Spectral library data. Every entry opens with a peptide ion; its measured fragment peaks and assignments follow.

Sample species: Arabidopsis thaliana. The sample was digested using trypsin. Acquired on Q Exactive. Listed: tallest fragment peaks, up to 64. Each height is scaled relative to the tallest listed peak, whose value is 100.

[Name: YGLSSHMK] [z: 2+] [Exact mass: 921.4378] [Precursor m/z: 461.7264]
#m/z	相対強度	帰属
759.384	9	y7
666.355	3
589.276	7	y5
560.317	3
453.226	2
429.086	3
415.216	4	y3
414.212	3
375.235	3
361.152	2
359.028	43
324.871	3
312.131	5	int SSH
301.129	10
278.152	2	y2
273.134	2
260.196	5
251.151	3
229.101	9
225.098	2	int SH
221.092	8	b2
212.103	3
193.096	4	a2
175.119	9
167.055	9
148.076	3
147.113	16	y1
147.044	3
136.076	100	imm(Y)
130.087	12	y1-17
129.102	14	y1-18
119.049	4
112.087	2
110.072	20	imm(H)
101.071	4
91.058	2
86.097	47	imm(L/I)
84.081	35	imm(K-17)
84.045	6
73.048	3
72.081	5
70.066	11
Match confidence: secure

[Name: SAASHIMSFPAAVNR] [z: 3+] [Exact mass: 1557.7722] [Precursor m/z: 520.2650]
#m/z	相対強度	帰属
992.493	4	y9
914.418	7	b9-18
800.433	9
785.363	8	b8
767.350	19	b8-18
714.372	4
711.349	5
701.356	2
698.323	11	b7
627.358	95	y6
618.331	2
610.336	2	y6-17
567.288	30	b6
539.295	11	a6
530.304	100	y5
459.267	68	y4
454.205	35	b5
436.194	14	b5-18
426.208	17	a5
388.230	22	y3
344.978	3
338.180	4	int SHI
314.182	24	y6^2
299.136	2	b4-18
299.062	25
296.135	12	int ASH
289.161	6	y2
272.136	17	y2-17
251.151	2	int HI
242.151	3	int AAV
240.134	12	int PAA
225.097	5	int SH
223.155	2	int HI-28
213.159	2
185.165	11
175.119	33	y1
169.097	14	int PA
167.056	6
159.076	7	b2
158.092	2	y1-17
141.102	15	int PA-28
136.076	20
131.082	16	a2
129.102	7
120.081	86	imm(F)
110.072	20	imm(H)
Match confidence: secure

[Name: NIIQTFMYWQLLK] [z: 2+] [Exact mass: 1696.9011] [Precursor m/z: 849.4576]
#m/z	相対強度	帰属
1340.698	3
1229.636	7	y9
1128.587	10	y8
981.524	7	y7
934.463	5
821.376	8
761.584	3
707.342	7
706.349	10
687.423	10	y5
678.208	5
619.316	6
501.342	8	y4
485.247	6
478.208	13	int YWQ
428.230	7	int WQL
373.280	3	y3
350.149	5	int YW
341.220	8	b3
325.188	4
315.145	11	int WQ
270.145	5
260.198	8	y2
249.124	5	int TF
242.150	14	int IQ
229.119	5
228.134	49	b2
226.119	5
211.144	11
201.123	8
200.139	100	a2
187.072	1
183.149	10
183.113	14
175.119	8
173.128	5
159.092	11	imm(W)
155.118	14
147.113	12	y1
141.102	8
136.076	9	imm(Y)
130.087	5	y1-17
129.103	18	y1-18
120.081	31	imm(F)
Match confidence: secure

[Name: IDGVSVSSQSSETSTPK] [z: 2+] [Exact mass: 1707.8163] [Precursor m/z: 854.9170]
#m/z	相対強度	帰属
1326.654	5
1324.637	47	y13
1237.590	7	y12
1138.521	87	y11
1121.507	2	y11-17
1088.561	5
1051.489	23	y10
1017.521	20
922.786	2
905.976	12
837.398	18
836.403	17	y8
790.312	12
788.275	7
777.511	2
776.438	11
774.404	5
771.922	27
769.146	2
766.431	5
760.091	5
756.070	5
749.370	4	y7
729.448	20
726.348	17
724.392	8
722.781	25
710.106	12
701.629	18
667.291	6
662.332	5	y6
654.328	33
649.291	13
648.860	6
636.320	2
533.294	5	y5
454.229	7	b5-18
357.214	25
341.146	32
339.202	15
286.139	100	b3
244.165	30	y2
244.129	31	int GVS
243.116	35
229.118	47	b2
226.118	20	int GVS-18
204.087	2
201.124	2	a2
175.119	22
147.112	16	y1
138.055	22
136.076	15
129.102	55	y1-18
Match confidence: secure